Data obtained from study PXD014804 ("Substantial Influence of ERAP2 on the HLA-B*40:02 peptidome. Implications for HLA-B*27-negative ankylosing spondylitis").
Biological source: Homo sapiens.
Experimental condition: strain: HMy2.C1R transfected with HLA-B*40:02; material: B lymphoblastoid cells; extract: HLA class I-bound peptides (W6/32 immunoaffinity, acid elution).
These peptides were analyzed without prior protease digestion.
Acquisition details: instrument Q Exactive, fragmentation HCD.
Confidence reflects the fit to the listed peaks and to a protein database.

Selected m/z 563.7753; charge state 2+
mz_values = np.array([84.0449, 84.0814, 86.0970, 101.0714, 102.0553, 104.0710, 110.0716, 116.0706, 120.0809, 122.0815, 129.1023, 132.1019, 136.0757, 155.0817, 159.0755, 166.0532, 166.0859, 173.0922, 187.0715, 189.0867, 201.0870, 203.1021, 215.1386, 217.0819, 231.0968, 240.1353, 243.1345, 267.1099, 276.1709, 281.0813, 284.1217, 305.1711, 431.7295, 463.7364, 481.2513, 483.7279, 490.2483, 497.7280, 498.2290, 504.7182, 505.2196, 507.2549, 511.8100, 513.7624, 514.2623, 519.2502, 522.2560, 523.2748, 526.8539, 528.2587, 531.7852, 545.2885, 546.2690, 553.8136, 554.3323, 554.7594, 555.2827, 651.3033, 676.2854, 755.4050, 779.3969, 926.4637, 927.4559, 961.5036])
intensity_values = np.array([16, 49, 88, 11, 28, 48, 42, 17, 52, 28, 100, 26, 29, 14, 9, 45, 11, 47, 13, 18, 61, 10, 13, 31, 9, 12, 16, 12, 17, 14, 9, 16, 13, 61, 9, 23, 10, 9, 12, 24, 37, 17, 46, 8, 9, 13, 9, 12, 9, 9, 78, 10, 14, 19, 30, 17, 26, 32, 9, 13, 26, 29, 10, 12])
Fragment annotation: y1 +M[Oxidation] at 166.0532, y2 +D at 281.0813, y4 +KL at 522.2560, y5 +E at 651.3033, y6 +K at 779.3969, y7 +F at 926.4637, y7²⁺ at 463.7364, y8²⁺ +E at 528.2587, b2 +AE at 201.0870, b8 at 961.5036, b8²⁺ at 481.2513, y2-CH4SO at 217.0819, y8-H2O²⁺ at 519.2502, a2 at 173.0922, immonium E-H2O at 84.0449, immonium K-NH3 at 84.0814, immonium L/I at 86.0970, immonium E at 102.0553, immonium F at 120.0809
Best hit: AEFKEKLDM[Oxidation]
Confidence: high, 99%
Lower-ranked matches: -
PTMs: oxidation on M9
Theoretical neutral mass: 1125.5376 Da
Precursor error: -1.4 ppm
Explained intensity: 40%
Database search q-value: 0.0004
Protein: Translation factor GUF1, mitochondrial (GUF1, Q8N442)
Location: 52-60
Organism: Homo sapiens
Observed mass: 1125.536 Da